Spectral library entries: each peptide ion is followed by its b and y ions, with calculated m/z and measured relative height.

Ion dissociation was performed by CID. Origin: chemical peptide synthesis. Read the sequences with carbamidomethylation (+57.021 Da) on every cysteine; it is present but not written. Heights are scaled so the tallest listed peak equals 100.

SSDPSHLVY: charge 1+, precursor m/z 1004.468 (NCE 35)
290.098 ... 1 b3 | 387.151 ... 1 b4 | 474.183 ... 1 b5 | 531.293 ... 3 y4 | 611.242 ... 7 b6
618.325 ... 1 y5 | 715.377 ... 26 y6 | 724.326 ... 50 b7 | 823.394 ... 100 b8 | 830.404 ... 3 y7
917.436 ... 1 y8

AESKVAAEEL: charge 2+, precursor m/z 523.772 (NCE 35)
201.087 ... 32 b2 | 258.145 ... 1 b5²⁺ | 261.145 ... 29 y2 | 288.119 ... 4 b3 | 329.182 ... 1 b7²⁺
380.216 ... 2 y7²⁺ | 390.187 ... 20 y3 | 393.703 ... 8 b8²⁺ | 416.214 ... 11 b4 | 423.732 ... 2 y8²⁺
458.225 ... 100 b9²⁺ | 461.224 ... 49 y4 | 488.253 ... 2 y9²⁺ | 515.282 ... 100 b5 | 532.261 ... 10 y5
586.320 ... 85 b6 | 631.330 ... 12 y6 | 657.357 ... 51 b7 | 759.425 ... 7 y7 | 786.399 ... 94 b8
846.457 ... 75 y8 | 915.442 ... 74 b9 | 975.499 ... 1 y9

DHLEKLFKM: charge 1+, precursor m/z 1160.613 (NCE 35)
366.177 ... 7 b3 | 425.222 ... 1 y3 | 495.220 ... 15 b4 | 538.306 ... 1 y4 | 623.315 ... 15 b5
666.401 ... 11 y5 | 736.399 ... 40 b6 | 795.443 ... 6 y6 | 883.467 ... 100 b7 | 908.527 ... 8 y7
1011.562 ... 53 b8 | 1045.586 ... 59 y8

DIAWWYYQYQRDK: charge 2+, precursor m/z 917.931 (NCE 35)
262.140 ... 1 y2 | 300.155 ... 8 b3 | 418.241 ... 11 y3 | 419.214 ... 1 y6²⁺ | 486.235 ... 12 b4
546.299 ... 11 y4 | 582.278 ... 4 y8²⁺ | 672.314 ... 15 b5 | 675.317 ... 28 y9²⁺ | 709.363 ... 31 y5
768.357 ... 71 y10²⁺ | 787.365 ... 4 b11²⁺ | 803.875 ... 82 y11²⁺ | 835.377 ... 11 b6 | 837.421 ... 40 y6
844.878 ... 1 b12²⁺ | 860.418 ... 43 y12²⁺ | 998.441 ... 8 b7 | 1000.485 ... 63 y7 | 1126.499 ... 7 b8
1163.548 ... 100 y8 | 1289.563 ... 4 b9 | 1349.627 ... 76 y9 | 1417.621 ... 1 b10 | 1535.707 ... 9 y10
1573.722 ... 6 b11 | 1606.744 ... 4 y11 | 1688.749 ... 13 b12 | 1719.828 ... 1 y12

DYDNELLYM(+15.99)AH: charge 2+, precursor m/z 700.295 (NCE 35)
227.114 ... 3 y2 | 279.098 ... 5 b2 | 325.652 ... 1 y5²⁺ | 374.149 ... 25 y3 | 382.194 ... 1 y6²⁺
394.124 ... 4 b3 | 446.715 ... 1 y7²⁺ | 503.737 ... 1 y8²⁺ | 508.167 ... 4 b4 | 537.213 ... 100 y4
561.250 ... 3 y9²⁺ | 637.210 ... 29 b5 | 642.782 ... 3 y10²⁺ | 650.297 ... 58 y5 | 750.294 ... 22 b6
763.381 ... 46 y6 | 863.378 ... 40 b7 | 892.423 ... 10 y7 | 1006.466 ... 11 y8 | 1026.442 ... 19 b8
1121.493 ... 16 y9 | 1173.477 ... 4 b9 | 1244.514 ... 5 b10

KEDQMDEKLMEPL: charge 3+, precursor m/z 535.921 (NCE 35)
187.090 ... 1 b3²⁺ | 229.155 ... 16 y2 | 251.119 ... 1 b4²⁺ | 258.145 ... 2 b2 | 358.197 ... 5 y3
365.712 ... 1 y6²⁺ | 373.172 ... 1 b3 | 374.153 ... 2 b6²⁺ | 430.233 ... 2 y7²⁺ | 438.674 ... 3 b7²⁺
487.747 ... 2 y8²⁺ | 489.238 ... 4 y4 | 501.230 ... 4 b4 | 553.267 ... 1 y9²⁺ | 559.263 ... 3 b9²⁺
602.322 ... 3 y5 | 617.296 ... 6 y10²⁺ | 624.784 ... 23 b10²⁺ | 632.271 ... 2 b5 | 674.810 ... 2 y11²⁺
689.305 ... 100 b11²⁺ | 730.417 ... 3 y6 | 737.831 ... 28 b12²⁺ | 739.331 ... 9 y12²⁺ | 747.298 ... 2 b6
859.459 ... 1 y7 | 876.340 ... 2 b7 | 974.486 ... 1 y8 | 1004.435 ... 1 b8 | 1117.519 ... 1 b9

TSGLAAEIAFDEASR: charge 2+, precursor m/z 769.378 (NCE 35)
246.108 ... 1 b3 | 262.151 ... 5 y2 | 333.188 ... 5 y3 | 359.193 ... 4 b4 | 398.185 ... 1 y7²⁺
430.230 ... 7 b5 | 462.231 ... 12 y4 | 501.267 ... 7 b6 | 519.249 ... 1 y9²⁺ | 554.767 ... 1 y10²⁺
577.258 ... 31 y5 | 590.286 ... 1 y11²⁺ | 630.309 ... 17 b7 | 646.828 ... 1 y12²⁺ | 675.338 ... 5 y13²⁺
718.854 ... 1 y14²⁺ | 724.326 ... 81 y6 | 743.393 ... 30 b8 | 795.363 ... 100 y7 | 814.430 ... 29 b9
908.447 ... 61 y8 | 961.499 ... 15 b10 | 1037.490 ... 44 y9 | 1076.526 ... 7 b11 | 1108.527 ... 47 y10
1179.564 ... 30 y11 | 1205.568 ... 5 b12 | 1276.606 ... 7 b13 | 1292.648 ... 1 y12 | 1349.670 ... 2 y13
1363.638 ... 4 b14 | 1436.702 ... 1 y14

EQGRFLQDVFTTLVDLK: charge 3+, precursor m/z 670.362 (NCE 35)
236.119 ... 1 b4²⁺ | 258.108 ... 1 b2 | 260.197 ... 9 y2 | 294.192 ... 1 y5²⁺ | 309.653 ... 1 b5²⁺
315.130 ... 1 b3 | 366.195 ... 1 b6²⁺ | 375.224 ... 10 y3 | 395.239 ... 2 y7²⁺ | 430.225 ... 4 b7²⁺
468.774 ... 6 y8²⁺ | 471.231 ... 1 b4 | 474.292 ... 22 y4 | 487.738 ... 12 b8²⁺ | 518.308 ... 1 y9²⁺
537.272 ... 54 b9²⁺ | 575.821 ... 1 y10²⁺ | 587.376 ... 18 y5 | 610.807 ... 17 b10²⁺ | 618.299 ... 1 b5
639.851 ... 4 y11²⁺ | 661.330 ... 7 b11²⁺ | 688.424 ... 27 y6 | 696.393 ... 1 y12²⁺ | 711.854 ... 4 b12²⁺
731.383 ... 3 b6 | 768.396 ... 10 b13²⁺ | 769.927 ... 2 y13²⁺ | 789.472 ... 53 y7 | 817.930 ... 7 b14²⁺
847.977 ... 1 y14²⁺ | 859.442 ... 3 b7 | 875.444 ... 12 b15²⁺ | 876.488 ... 15 y15²⁺ | 931.986 ... 3 b16²⁺
936.540 ... 100 y8 | 940.517 ... 1 y16²⁺ | 974.469 ... 3 b8 | 1035.609 ... 4 y9 | 1073.537 ... 5 b9
1150.635 ... 6 y10 | 1220.606 ... 1 b10 | 1278.694 ... 1 y11 | 1321.654 ... 1 b11 | 1391.778 ... 1 y12
1422.701 ... 1 b12

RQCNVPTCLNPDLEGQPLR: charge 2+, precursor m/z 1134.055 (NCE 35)
385.256 ... 2 y3 | 445.198 ... 1 b3 | 512.775 ... 1 y9²⁺ | 513.314 ... 1 y4 | 559.241 ... 3 b4
565.266 ... 1 b9²⁺ | 570.336 ... 24 y5 | 622.287 ... 1 b10²⁺ | 626.338 ... 1 y11²⁺ | 658.309 ... 3 b5
699.378 ... 1 y6 | 706.354 ... 1 y12²⁺ | 755.362 ... 1 b6 | 784.869 ... 1 b13²⁺ | 805.404 ... 1 y14²⁺
812.462 ... 93 y7 | 849.390 ... 1 b14²⁺ | 856.409 ... 1 b7 | 877.901 ... 1 b15²⁺ | 911.959 ... 1 y16²⁺
927.489 ... 3 y8 | 941.930 ... 1 b16²⁺ | 990.457 ... 1 b17²⁺ | 991.975 ... 2 y17²⁺ | 1016.440 ... 3 b8
1024.542 ... 12 y9 | 1056.004 ... 2 y18²⁺ | 1138.585 ... 1 y10 | 1243.567 ... 13 b10 | 1251.669 ... 2 y11
1340.620 ... 2 b11 | 1411.700 ... 3 y12 | 1455.647 ... 100 b12 | 1512.748 ... 1 y13 | 1568.731 ... 3 b13
1609.800 ... 17 y14 | 1697.773 ... 26 b14 | 1708.869 ... 5 y15 | 1754.795 ... 3 b15 | 1822.912 ... 1 y16
1882.853 ... 9 b16 | 1982.942 ... 2 y17

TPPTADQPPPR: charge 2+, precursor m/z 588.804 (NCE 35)
175.119 ... 1 y1 | 199.108 ... 11 b2 | 272.172 ... 2 y2 | 296.160 ... 2 b3 | 355.185 ... 1 y6²⁺
369.224 ... 9 y3 | 397.208 ... 2 b4 | 441.227 ... 1 y8²⁺ | 466.277 ... 50 y4 | 468.245 ... 7 b5
489.754 ... 99 y9²⁺ | 538.280 ... 55 y10²⁺ | 583.272 ... 4 b6 | 594.336 ... 6 y5 | 709.363 ... 15 y6
711.331 ... 26 b7 | 780.400 ... 11 y7 | 808.384 ... 4 b8 | 881.448 ... 10 y8 | 905.436 ... 1 b9
978.500 ... 100 y9 | 1002.489 ... 1 b10 | 1075.553 ... 1 y10

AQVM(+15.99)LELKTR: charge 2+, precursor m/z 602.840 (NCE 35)
175.119 ... 4 y1 | 200.103 ... 32 b2 | 276.167 ... 22 y2 | 299.171 ... 16 b3 | 323.698 ... 2 y5²⁺
380.240 ... 2 y6²⁺ | 404.262 ... 30 y3 | 446.207 ... 13 b4 | 453.758 ... 11 y7²⁺ | 465.260 ... 3 b8²⁺
503.292 ... 100 y8²⁺ | 515.784 ... 8 b9²⁺ | 517.346 ... 52 y4 | 559.291 ... 31 b5 | 567.321 ... 32 y9²⁺
646.388 ... 40 y5 | 688.333 ... 18 b6 | 759.472 ... 47 y6 | 801.417 ... 14 b7 | 906.508 ... 59 y7
929.512 ... 5 b8 | 1005.576 ... 56 y8 | 1030.560 ... 13 b9

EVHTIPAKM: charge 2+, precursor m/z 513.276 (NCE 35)
150.058 ... 6 y1 | 229.118 ... 4 b2 | 278.153 ... 15 y2 | 280.167 ... 1 y5²⁺ | 339.184 ... 2 b6²⁺
349.190 ... 8 y3 | 366.177 ... 22 b3 | 399.221 ... 89 y7²⁺ | 438.751 ... 46 b8²⁺ | 446.243 ... 100 y4
448.755 ... 26 y8²⁺ | 467.225 ... 16 b4 | 559.327 ... 17 y5 | 580.309 ... 37 b5 | 660.375 ... 36 y6
677.362 ... 7 b6 | 748.399 ... 38 b7 | 797.434 ... 13 y7 | 876.494 ... 13 b8 | 896.502 ... 1 y8